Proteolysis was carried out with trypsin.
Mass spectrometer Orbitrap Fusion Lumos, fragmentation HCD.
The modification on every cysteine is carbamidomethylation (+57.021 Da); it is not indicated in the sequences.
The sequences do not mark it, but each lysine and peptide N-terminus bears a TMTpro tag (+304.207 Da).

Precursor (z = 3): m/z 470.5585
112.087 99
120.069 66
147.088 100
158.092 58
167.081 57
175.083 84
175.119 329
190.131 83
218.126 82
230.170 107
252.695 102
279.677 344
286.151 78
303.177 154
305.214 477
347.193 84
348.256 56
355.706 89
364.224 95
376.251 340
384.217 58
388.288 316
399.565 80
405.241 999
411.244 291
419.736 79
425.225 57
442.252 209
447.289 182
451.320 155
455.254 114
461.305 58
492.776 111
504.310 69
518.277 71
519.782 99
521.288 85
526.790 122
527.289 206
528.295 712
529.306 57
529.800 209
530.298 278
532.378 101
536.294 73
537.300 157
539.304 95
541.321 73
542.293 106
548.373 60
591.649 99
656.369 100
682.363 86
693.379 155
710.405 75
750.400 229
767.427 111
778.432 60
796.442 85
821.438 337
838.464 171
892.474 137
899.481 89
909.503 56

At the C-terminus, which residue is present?
R (arginine).

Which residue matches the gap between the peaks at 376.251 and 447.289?
The peaks are 71.038 apart, matching alanine (A) with residue mass 71.037.

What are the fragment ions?
y1 +R: 175.119
y2 +Q: 303.177
y4^2+ +VR: 279.677
b1 +A: 376.251
b2 +A: 447.289
b3 +G: 504.310
y1-17: 158.092
y2-17: 286.151
y3-17: 442.252
y4-17: 541.321
a1: 348.256
immonium R-17: 112.087
whole tag: 305.214

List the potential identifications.
AAGS[+79.9663]T[+79.9663]VRQR (99%)